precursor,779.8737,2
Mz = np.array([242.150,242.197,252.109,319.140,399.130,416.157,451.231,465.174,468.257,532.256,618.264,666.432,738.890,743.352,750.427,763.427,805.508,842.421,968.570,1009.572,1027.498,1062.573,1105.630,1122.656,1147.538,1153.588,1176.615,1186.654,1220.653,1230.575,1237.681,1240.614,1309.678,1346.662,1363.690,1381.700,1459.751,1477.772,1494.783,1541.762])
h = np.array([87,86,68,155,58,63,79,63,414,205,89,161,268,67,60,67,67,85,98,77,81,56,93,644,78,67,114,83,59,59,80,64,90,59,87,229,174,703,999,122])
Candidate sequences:
1) RIM[Oxidation]DPNVVGQNHY - 0.90
Precursor error: -1.9 ppm
Matched intensity: 24%
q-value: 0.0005
Protein: ATP synthase subunit beta, mitochondrial (atp-2, P46561)
Location: 415-427
Precursor neutral mass: 1557.733 Da
Ions assigned:
  468.257 b4-CH4SO
  532.256 b4
  319.140 y2
  1176.615 b11-CH4SO
  618.264 y5
  242.197 a2
  842.421 b7
  1027.498 y9
  743.352 b6
  1240.614 b11
  416.157 y3-NH3
  1062.573 b10-CH4SO

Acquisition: This sample is of Caenorhabditis elegans origin. Sample conditions: strain: syp-4::ha(ie29); gfp::cosa-1(meIs8); genotype: HA-tagged SYP-4, GFP-tagged COSA-1; material: meiotic nuclei from germline; time: young adult (48 hours after L1); medium: peptone-enriched nematode growth medium with E. coli OP50; treatment: bait: anti-HA antibody (SYP-4::HA); extract: anti-HA immunoprecipitation, in-gel digestion. The proteins were cleaved with chymotrypsin.